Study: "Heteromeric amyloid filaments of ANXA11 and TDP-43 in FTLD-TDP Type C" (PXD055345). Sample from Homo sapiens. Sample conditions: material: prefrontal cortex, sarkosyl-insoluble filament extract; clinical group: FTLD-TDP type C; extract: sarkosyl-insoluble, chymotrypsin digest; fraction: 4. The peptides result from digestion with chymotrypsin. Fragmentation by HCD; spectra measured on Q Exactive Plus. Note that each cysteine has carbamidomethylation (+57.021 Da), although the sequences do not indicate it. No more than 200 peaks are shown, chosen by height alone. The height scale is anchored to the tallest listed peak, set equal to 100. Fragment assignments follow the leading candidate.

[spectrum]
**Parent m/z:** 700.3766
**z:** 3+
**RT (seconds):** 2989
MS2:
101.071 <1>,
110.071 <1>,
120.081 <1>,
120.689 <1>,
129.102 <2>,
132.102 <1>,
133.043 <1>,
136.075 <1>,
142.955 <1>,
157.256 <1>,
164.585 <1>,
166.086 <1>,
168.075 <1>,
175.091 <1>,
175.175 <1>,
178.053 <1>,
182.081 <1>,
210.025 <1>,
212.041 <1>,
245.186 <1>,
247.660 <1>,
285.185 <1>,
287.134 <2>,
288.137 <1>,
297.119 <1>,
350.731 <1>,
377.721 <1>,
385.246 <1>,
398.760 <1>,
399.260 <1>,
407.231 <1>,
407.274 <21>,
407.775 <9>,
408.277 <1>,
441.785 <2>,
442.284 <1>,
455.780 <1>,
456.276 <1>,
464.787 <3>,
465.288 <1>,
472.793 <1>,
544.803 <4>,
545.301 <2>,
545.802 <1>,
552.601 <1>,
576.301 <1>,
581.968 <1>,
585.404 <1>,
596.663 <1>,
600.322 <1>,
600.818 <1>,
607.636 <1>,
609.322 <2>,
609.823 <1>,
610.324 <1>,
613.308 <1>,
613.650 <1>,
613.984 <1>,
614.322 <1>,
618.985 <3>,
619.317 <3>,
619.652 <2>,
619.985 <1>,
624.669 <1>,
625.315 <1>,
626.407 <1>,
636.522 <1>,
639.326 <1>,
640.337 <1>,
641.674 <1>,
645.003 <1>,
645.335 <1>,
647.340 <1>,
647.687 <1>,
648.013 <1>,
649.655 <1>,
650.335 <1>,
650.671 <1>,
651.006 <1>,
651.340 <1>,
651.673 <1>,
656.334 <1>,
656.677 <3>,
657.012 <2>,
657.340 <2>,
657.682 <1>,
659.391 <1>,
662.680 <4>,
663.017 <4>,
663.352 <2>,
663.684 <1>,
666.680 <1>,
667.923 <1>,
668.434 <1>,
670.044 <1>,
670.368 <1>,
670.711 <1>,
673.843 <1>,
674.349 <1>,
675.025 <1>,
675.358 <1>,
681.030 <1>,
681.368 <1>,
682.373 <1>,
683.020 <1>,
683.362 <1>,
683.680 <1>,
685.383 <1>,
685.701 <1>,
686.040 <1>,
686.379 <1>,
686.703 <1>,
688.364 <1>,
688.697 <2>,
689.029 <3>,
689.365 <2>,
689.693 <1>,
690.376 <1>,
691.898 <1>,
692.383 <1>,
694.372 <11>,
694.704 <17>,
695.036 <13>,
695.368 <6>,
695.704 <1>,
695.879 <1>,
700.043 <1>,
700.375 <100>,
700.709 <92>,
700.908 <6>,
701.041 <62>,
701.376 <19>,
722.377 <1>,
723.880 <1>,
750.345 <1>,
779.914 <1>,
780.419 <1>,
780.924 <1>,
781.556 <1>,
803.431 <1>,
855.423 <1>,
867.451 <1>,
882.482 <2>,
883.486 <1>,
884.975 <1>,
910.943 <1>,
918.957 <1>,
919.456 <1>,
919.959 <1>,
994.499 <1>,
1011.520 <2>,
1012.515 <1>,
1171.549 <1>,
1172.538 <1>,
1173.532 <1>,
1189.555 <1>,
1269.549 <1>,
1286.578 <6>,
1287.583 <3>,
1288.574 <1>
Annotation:
132.102  y1 +L
245.186  y2 +L
407.274  y7++
464.787  y8++ +N[Deamidated]
544.803  y9++ +C
609.322  y10++ +E
673.843  y11++ +E
779.914  y13++ +LV
882.482  b8
1011.520  b9 +E
1171.549  b10 +C
1286.578  b11 +N[Deamidated]
750.345  b13++ +GR
398.760  y7-NH3++
456.276  y8-NH3++
600.322  y10-H2O++
884.975  y15-NH3++
168.075  b2-H2O
297.119  b3-NH3
994.499  b9-NH3
1269.549  b11-NH3
918.957  b16-H2O++
919.456  b16-NH3++
101.071  a1
694.372  parent-H2O+++
694.704  parent-NH3+++
700.375  parent+++
133.043  imm. C(cam)
399.260  y7-NH3++ isotope
407.775  y7++ isotope
408.277  y7++ 2nd isotope
465.288  y8++ isotope
545.301  y9++ isotope
545.802  y9++ 2nd isotope
600.818  y10-H2O++ isotope
609.823  y10++ isotope
610.324  y10++ 2nd isotope
695.036  parent-NH3+++ isotope
695.368  parent-NH3+++ 2nd isotope
695.704  parent-NH3+++ 3rd isotope
700.709  parent+++ isotope
701.041  parent+++ 2nd isotope
701.376  parent+++ 3rd isotope
780.419  y13++ isotope
780.924  y13++ 2nd isotope
883.486  b8 isotope
919.959  b16-NH3++ isotope
1012.515  b9 isotope
1287.583  b11 isotope
Best candidate: QGQARLVEECN[Deamidated]GRRAKLL
Estimated probability: 99%
PTMs: deamidation on N11; Calculated monoisotopic mass: 2098.1066 Da; Intensity explained: 81%; Bonds covered: 9 of 17; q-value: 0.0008; Source protein: Phosphatidylserine lipase ABHD16A (ABHD16A, O95870); Residues the ladder does not order: Q1-R5, L6-V7, G12-R13, R14-K16